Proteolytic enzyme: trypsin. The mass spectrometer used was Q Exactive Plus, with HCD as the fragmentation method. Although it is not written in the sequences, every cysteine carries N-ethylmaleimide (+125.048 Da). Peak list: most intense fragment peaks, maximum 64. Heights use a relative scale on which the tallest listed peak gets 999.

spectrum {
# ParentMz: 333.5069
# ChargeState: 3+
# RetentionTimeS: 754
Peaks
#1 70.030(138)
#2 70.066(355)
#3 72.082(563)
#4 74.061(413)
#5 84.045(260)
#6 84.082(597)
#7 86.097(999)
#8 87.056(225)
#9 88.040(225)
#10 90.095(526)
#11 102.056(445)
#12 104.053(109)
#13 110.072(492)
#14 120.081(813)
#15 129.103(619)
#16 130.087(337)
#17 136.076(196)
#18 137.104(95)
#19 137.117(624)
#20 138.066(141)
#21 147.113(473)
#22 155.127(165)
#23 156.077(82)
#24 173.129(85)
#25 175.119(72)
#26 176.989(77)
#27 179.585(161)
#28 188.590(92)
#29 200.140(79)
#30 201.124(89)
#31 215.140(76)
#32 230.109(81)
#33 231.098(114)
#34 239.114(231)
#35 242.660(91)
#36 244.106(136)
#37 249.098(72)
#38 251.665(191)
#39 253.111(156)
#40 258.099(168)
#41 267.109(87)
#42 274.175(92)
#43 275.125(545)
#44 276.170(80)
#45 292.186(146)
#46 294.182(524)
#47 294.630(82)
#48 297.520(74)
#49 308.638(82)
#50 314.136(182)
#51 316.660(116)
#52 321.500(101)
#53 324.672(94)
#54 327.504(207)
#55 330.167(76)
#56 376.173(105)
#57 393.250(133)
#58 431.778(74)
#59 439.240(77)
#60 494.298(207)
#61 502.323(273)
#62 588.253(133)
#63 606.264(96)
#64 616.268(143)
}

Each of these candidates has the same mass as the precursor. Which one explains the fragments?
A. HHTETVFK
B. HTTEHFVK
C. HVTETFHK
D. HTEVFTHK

Best fit: A

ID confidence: 99%
Peak identities:
- 120.081: immonium F
- 129.103: y1-H2O
- 84.082: immonium K-NH3
- 72.082: immonium V
- 275.125: b2
- 294.182: y2
- 110.072: immonium H
- 147.113: y1
- 102.056: immonium E
- 74.061: y1++
- 130.087: y1-NH3
- 84.045: immonium E-H2O
- 494.298: y4
- 327.504: precursor-H2O+++
- 179.585: b3-H2O++
- 253.111: b4++
- 138.066: b2++
- 244.106: b4-H2O++
- 588.253: b5-H2O
- 393.250: y3
- 376.173: b3
- 606.264: b5
- 188.590: b3++
- 294.630: b5-H2O++
- 276.170: y2-H2O
- 330.167: int. ETV